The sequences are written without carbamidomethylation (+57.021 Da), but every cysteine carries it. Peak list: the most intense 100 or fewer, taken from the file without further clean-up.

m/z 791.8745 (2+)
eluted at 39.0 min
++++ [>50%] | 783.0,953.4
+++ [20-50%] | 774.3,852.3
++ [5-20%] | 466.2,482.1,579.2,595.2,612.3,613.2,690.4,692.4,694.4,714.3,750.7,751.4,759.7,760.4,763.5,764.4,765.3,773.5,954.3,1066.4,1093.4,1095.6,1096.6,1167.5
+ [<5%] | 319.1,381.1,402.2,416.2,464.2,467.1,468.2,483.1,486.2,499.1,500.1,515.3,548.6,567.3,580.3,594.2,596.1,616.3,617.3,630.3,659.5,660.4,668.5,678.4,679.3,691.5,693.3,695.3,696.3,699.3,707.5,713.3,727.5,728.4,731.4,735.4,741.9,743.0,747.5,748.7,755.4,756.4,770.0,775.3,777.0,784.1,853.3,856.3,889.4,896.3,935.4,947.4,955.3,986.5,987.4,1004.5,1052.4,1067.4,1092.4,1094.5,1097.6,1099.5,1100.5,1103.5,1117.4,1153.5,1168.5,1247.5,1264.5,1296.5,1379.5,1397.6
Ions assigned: {"319.1": "y3", "466.2": "y4", "579.2": "y5", "692.4": "y6", "852.3": "y7", "953.4": "y8", "1066.4": "y9", "1167.5": "y10", "1296.5": "y11", "416.2": "b4", "630.3": "b6", "731.4": "b7", "1004.5": "b9", "1117.4": "b10", "1264.5": "b11", "935.4": "y8-18", "499.1": "b5-18", "500.1": "b5-17", "612.3": "b6-18", "613.2": "b6-17", "713.3": "b7-18", "714.3": "b7-17", "986.5": "b9-18", "987.4": "b9-17", "1099.5": "b10-18", "1100.5": "b10-17", "1247.5": "b11-17", "783.0": "prec-18(2+)", "467.1": "y4 isotope", "580.3": "y5 isotope", "693.3": "y6 isotope", "853.3": "y7 isotope", "954.3": "y8 isotope", "1067.4": "y9 isotope", "1168.5": "y10 isotope"}
Top candidate: QGTETITCILM(ox)DGK, confident
Modifications: oxidation on M11 | Chemical formula: C64H111N17O25S2 | Theoretical neutral mass: 1581.7378 Da | Error: -2.1 ppm | Backbone bonds with an ion: 9 of 13 | Cleavage: one end was not made by the enzyme | Stretches of unproven order: Q1-T3, D12-K14

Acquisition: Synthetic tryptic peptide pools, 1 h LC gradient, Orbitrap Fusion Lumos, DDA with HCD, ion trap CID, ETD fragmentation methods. Conditions of this sample: run type: standard; material: synthetic tryptic peptide pool. Which fragmentation method? CID. Fragment tolerance: 0.5 m/z. Source: synthetic peptides.